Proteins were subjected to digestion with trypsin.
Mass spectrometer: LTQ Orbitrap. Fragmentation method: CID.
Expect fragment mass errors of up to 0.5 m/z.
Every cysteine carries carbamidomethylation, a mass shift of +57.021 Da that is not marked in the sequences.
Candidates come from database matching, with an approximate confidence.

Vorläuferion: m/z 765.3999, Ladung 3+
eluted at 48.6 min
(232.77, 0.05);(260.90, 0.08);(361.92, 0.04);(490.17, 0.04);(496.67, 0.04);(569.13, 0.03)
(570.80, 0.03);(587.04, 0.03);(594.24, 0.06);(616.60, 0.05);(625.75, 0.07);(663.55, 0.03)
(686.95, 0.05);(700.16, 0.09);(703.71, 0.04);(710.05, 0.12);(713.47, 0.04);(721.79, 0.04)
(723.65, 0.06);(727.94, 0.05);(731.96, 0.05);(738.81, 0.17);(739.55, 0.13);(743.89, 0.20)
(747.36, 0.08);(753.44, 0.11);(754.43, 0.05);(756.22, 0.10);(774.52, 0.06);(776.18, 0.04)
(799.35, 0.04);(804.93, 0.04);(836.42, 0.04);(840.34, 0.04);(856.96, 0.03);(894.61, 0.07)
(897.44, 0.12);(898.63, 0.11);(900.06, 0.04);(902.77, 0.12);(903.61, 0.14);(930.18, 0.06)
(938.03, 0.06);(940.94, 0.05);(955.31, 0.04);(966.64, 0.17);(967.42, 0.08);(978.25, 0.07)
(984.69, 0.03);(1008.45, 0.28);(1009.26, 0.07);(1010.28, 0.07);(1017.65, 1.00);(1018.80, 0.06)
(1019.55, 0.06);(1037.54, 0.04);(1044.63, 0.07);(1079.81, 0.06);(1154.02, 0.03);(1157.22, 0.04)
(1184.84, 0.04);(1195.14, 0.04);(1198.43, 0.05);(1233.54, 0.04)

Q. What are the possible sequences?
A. M(+15.99)ITQNTALFTIFGATGDLAHR
Chance of being right: 99%

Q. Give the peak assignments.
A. b4 = 490.17, y5-NH3 = 594.24, b13++ = 727.94, y8 = 840.34, y9 = 897.44, b17++ = 900.06, y17++ = 902.77, a9 or y19-H2O++ = 1008.45, y19++ = 1017.65, b9-NH3 = 1019.55, y10 = 1044.63